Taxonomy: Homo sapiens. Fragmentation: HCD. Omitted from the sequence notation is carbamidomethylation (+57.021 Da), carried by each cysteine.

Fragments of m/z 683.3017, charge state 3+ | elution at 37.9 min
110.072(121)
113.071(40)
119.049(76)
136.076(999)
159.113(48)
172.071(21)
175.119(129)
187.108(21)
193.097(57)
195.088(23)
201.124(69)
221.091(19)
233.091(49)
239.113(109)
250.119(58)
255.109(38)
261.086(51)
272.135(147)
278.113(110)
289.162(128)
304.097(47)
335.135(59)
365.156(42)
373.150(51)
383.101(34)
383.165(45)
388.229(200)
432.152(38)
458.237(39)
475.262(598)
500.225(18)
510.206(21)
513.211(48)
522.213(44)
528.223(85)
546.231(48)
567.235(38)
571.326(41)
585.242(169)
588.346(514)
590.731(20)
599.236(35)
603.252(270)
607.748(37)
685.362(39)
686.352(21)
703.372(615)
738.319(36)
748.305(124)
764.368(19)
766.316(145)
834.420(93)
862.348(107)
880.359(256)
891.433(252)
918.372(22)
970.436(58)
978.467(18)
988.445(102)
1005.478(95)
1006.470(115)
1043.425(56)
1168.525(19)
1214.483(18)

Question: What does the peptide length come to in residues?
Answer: Length: 18 residues.

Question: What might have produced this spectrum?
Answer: HTGSYGYNYNGMDLSVNR
P(correct): 99%

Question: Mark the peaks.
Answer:
immonium H 110.07
immonium Y 136.08
int(SV-CO) 159.11
int(NG) 172.07
y1 175.12
int(SV) 187.11
int(YG-CO) 193.10
int(LS) 201.12
int(YG) 221.09
b2 239.11
int(YN-CO) 250.12
y2-NH3 272.14
int(YN) 278.11
y2 289.16
int(GMD) 304.10
int(GYN) 335.14
b4-H2O 365.16
b4 383.17
y3 388.23
y4-NH3 458.24
y4 475.26
b9-H2O^2 513.21
b9^2 522.21
b5-H2O 528.22
b5 546.23
b6-H2O 585.24
y5 588.35
b11-NH3^2 599.24
b6 603.25
b11^2 607.75
y6-H2O 685.36
y6-NH3 686.35
y6 703.37
a7 738.32
b7-H2O 748.31
b7 766.32
y7 834.42
b8-H2O 862.35
b8 880.36
y8 891.43
y9-NH3 988.45
y9 1005.48
b9 1043.43
b11 1214.48

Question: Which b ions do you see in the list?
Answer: b2, b4, b5, b6, b7, b8, b9 and b11.